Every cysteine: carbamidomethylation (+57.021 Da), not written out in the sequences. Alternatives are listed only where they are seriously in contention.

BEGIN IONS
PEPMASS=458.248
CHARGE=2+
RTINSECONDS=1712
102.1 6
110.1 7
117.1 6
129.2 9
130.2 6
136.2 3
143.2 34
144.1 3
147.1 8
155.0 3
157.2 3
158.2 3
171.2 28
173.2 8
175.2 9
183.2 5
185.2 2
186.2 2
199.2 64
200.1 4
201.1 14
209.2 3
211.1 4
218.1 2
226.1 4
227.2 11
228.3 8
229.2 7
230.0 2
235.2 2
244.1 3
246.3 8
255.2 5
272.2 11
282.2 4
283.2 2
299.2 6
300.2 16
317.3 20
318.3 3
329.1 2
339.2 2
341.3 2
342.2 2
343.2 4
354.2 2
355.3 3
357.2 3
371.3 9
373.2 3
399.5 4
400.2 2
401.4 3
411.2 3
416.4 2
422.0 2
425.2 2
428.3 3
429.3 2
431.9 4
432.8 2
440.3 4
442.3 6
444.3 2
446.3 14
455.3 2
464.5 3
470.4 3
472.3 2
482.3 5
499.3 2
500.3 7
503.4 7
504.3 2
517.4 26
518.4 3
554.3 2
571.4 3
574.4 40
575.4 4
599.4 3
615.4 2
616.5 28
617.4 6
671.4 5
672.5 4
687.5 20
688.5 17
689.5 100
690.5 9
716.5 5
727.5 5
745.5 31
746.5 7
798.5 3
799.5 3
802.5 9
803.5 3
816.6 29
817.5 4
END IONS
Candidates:
1. LIDGAEAAR (confidence 0.99)
PTMs: none | Chemical formula: C38H66N12O14 | Bond coverage: 8 of 8 | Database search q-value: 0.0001
Peak assignments: 175.2 [y1]; 199.2 [a2]; 209.2 [b2-H2O]; 227.2 [b2]; 246.3 [y2]; 300.2 [y3-NH3]; 317.3 [y3]; 342.2 [b3]; 446.3 [y4]; 470.4 [b5]; 499.3 [y5-H2O]; 500.3 [y5-NH3]; 517.4 [y5]; 518.4 [y5 isotope]; 574.4 [y6]; 575.4 [y6 isotope]; 599.4 [b6]; 671.4 [y7-H2O]; 689.5 [y7]; 690.5 [y7 isotope]; 802.5 [y8]; 803.5 [y8 isotope]

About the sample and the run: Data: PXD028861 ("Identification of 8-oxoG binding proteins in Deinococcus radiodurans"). The specimen is from Deinococcus radiodurans R1 = ATCC 13939 = DSM 20539. Conditions of this sample: strain: R1 (ATCC 13939); material: whole-cell lysate; genotype: wild type; treatment: 8-oxoG-modified RNA bait; medium: TGY; time: harvested at OD600 0.8; extract: RNA affinity pull-down eluate. The enzyme used for digestion was trypsin. Fragmentation was carried out by HCD. Fragment masses are of low resolution, good to about 0.5 m/z.